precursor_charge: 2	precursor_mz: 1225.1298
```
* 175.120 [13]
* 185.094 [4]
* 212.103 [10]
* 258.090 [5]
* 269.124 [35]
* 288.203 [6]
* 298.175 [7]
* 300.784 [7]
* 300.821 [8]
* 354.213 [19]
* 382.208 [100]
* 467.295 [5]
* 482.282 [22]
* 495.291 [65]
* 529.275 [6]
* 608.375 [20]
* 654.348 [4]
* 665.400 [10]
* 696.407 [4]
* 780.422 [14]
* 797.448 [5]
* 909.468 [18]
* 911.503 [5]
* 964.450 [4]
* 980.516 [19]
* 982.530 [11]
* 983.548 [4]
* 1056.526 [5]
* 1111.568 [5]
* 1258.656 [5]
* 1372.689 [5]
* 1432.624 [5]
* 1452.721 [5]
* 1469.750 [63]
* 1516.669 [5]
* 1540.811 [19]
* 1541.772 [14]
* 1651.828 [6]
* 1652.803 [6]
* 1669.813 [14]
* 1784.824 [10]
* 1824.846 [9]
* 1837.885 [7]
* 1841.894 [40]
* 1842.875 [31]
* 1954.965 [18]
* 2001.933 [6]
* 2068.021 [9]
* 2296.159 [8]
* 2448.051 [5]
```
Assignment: [+57.0215]-PGGLLLGDEAPNFEANTTIGHIR (prob. 0.75) / another sequence or form (prob. 0.25)
Precursor neutral mass: 2448.245 Da
Marked peaks:
y1: 175.120
y2: 288.203
y4: 482.282
y6: 696.407
y7: 797.448
y8: 911.503
y9: 982.530
y10: 1111.568
y11: 1258.656
y12: 1372.689
y13: 1469.750
y14: 1540.811
y15: 1669.813
y16: 1784.824
y17: 1841.894
y18: 1954.965
y19: 2068.021
b2: 212.103
b3: 269.124
b4: 382.208
b5: 495.291
b6: 608.375
b7: 665.400
b8: 780.422
b9: 909.468
b10: 980.516
b16: 1652.803
y13-NH3: 1452.721
y15-H2O: 1651.828
y17-NH3: 1824.846
b18-NH3: 1837.885
a4: 354.213
a5: 467.295

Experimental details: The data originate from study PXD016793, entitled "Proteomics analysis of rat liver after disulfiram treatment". This sample is of Rattus norvegicus origin. Experimental condition: strain: Sprague-Dawley; material: liver; treatment: none (standard diet alone); dose: 0 mg/kg body weight; medium: standard diet; time: 12 weeks. Peptides were generated by digestion with trypsin. The mass spectrometer used was Q Exactive, with HCD as the fragmentation method.